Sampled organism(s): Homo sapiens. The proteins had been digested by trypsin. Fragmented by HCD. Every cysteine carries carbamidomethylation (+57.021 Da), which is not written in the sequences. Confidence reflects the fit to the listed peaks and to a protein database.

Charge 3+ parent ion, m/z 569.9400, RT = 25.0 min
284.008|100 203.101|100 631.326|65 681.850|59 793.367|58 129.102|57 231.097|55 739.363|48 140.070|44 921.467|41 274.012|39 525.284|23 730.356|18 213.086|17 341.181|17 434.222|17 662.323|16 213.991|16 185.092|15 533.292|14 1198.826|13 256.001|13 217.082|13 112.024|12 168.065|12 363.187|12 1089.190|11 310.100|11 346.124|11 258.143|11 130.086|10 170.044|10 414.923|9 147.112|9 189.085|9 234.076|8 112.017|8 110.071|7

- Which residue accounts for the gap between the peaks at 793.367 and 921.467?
  The spacing comes out at 128.100. That corresponds to lysine (K), residue mass 128.095.

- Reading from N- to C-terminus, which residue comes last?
  Lysine (K).

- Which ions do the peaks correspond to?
  y1 147.112
y3 363.187
y4 434.222
y5 533.292
y7 793.367
y8 921.467
y9^2+ 525.284
y11^2+ 631.326
y12^2+ 681.850
y13^2+ 739.363
b2 231.097
b3 346.124
y1-H2O 129.102
y1-NH3 130.086
y2-H2O 258.143
y13-H2O^2+ 730.356
b2-H2O 213.086
a2 203.101
int DT-CO 189.085
int DT 217.082
int PDK 341.181

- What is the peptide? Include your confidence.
  TEDTPDKKMEVASEK - 0.99

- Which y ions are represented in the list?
  y1, y3, y4, y5, y7, y8, y9, y11, y12 and y13.